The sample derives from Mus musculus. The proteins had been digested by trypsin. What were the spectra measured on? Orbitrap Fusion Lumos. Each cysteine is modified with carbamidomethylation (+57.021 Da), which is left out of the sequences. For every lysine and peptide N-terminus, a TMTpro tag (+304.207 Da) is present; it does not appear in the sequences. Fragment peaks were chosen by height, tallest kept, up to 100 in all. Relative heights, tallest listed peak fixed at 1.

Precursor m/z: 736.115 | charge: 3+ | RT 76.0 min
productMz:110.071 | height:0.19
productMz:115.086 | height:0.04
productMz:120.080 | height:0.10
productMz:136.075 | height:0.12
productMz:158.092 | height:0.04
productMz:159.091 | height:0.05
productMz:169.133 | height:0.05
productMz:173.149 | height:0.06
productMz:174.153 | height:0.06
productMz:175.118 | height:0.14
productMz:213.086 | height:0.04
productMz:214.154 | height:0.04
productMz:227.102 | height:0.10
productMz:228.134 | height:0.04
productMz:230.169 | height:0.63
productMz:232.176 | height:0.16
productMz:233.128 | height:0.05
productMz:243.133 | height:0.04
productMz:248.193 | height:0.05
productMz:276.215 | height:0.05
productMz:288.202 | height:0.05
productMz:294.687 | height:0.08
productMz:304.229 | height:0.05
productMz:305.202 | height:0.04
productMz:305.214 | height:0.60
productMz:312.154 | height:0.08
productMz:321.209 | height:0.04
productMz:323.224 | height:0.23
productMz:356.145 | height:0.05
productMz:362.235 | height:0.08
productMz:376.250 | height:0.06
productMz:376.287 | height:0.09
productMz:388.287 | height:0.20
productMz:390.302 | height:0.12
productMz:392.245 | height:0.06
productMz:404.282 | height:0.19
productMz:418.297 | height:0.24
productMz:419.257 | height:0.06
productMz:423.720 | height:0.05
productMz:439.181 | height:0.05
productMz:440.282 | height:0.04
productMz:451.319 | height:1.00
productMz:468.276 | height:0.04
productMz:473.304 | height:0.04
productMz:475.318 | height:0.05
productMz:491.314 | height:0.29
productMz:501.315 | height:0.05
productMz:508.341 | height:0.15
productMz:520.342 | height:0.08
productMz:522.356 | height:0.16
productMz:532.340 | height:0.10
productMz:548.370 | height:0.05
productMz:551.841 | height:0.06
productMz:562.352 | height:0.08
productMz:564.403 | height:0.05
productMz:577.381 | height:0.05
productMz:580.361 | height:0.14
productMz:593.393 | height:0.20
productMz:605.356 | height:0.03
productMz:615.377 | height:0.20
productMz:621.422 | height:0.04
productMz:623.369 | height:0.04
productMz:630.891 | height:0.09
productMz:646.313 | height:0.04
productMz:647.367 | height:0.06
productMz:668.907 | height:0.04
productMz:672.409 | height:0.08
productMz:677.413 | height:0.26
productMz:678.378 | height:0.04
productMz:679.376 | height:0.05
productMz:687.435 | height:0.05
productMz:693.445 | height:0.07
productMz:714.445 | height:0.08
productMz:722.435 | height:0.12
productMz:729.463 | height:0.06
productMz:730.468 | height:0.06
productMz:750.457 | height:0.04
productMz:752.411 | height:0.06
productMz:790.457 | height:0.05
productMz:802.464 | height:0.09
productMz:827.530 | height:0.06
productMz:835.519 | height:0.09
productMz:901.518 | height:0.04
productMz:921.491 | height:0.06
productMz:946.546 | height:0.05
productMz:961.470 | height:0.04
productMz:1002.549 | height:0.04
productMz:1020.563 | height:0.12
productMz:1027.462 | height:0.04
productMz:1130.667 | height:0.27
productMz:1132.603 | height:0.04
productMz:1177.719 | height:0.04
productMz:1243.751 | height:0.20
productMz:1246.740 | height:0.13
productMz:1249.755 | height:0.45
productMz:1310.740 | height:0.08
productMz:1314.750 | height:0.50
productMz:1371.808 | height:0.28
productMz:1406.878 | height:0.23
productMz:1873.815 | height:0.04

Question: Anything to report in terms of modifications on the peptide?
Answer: No modification to report.

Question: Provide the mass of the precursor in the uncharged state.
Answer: 2205.323 Da, the result of (m/z minus 1.00728) times 3.

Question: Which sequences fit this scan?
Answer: KYTELQLEAAK
Reliability: 95%

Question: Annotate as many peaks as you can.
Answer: y1 at 451.319 | whole tag at 305.214 | b6 at 1371.808 | b4 at 1130.667 | b5 at 1243.751 | y3 at 593.393 | y2 at 522.356 | Y immonium at 136.075 | y4 at 722.435 | y5 at 835.519 | y6-NH3 at 946.546 | b3^2+ at 501.315